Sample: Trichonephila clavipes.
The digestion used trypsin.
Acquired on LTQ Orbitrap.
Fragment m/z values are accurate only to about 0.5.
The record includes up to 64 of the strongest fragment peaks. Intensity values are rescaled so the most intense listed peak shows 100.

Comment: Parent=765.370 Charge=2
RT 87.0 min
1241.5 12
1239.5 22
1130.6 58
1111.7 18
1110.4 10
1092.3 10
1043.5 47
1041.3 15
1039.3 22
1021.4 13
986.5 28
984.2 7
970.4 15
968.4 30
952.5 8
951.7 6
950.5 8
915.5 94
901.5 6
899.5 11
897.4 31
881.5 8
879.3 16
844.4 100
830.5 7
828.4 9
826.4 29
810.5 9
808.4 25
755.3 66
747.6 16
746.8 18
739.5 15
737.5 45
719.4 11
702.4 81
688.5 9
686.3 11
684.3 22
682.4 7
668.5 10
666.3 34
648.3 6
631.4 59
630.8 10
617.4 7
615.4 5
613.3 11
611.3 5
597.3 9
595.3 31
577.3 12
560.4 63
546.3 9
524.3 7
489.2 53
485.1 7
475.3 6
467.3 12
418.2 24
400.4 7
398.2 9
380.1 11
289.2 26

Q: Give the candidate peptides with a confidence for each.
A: GLGGDSGAAAAAAAAEGGR
Match probability: 99%

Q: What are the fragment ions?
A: y3 (289.2), y4 (418.2), y5 (489.2), y6 (560.4), b8-H2O (597.3), y7-H2O (613.3), b8 (615.4), y7 (631.4), y8-H2O (684.3), b9 (686.3), y8 (702.4), b11 (828.4), y10 (844.4), b12-H2O (881.5), b12 (899.5), y11 (915.5), b13-H2O (952.5), b13 (970.4), y12 (986.5), y13 (1043.5), y14 (1130.6), b16 (1241.5)

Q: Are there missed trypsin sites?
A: No.